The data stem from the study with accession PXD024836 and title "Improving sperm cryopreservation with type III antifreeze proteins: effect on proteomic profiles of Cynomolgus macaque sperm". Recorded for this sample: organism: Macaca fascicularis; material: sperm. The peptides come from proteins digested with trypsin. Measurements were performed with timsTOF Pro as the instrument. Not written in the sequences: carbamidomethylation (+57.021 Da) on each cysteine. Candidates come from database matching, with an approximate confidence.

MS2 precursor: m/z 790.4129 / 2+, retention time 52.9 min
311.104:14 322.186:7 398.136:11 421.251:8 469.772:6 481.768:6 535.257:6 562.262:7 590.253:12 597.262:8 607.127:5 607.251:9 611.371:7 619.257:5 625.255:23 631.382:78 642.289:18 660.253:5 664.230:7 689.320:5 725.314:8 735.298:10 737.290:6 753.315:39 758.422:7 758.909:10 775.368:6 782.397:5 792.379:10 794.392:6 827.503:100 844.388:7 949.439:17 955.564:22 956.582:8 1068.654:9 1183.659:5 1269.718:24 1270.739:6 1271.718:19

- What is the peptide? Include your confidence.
  YM[+15.9949]SGGLQPVPIVFR
Certainty: near certain

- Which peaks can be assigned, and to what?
  m/z 311.104: b2
m/z 322.186: y2
m/z 398.136: b3
m/z 421.251: y3
m/z 469.772: y8-NH3^2
m/z 597.262: a6
m/z 607.251: b6-H2O
m/z 625.255: b6
m/z 631.382: y5
m/z 689.320: b7-CH4SO
m/z 735.298: b7-H2O
m/z 753.315: b7
m/z 827.503: y7
m/z 949.439: b9
m/z 955.564: y8
m/z 1068.654: y9
m/z 1269.718: y12

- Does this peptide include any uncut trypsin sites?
  No, none.

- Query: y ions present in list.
  y2, y3, y5, y7, y8, y9 and y12.

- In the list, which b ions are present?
  b2, b3, b6, b7 and b9.

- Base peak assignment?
  At m/z 827.503 the ion is y7, which denotes the last 7 residues (PVPIVFR), charge 1+.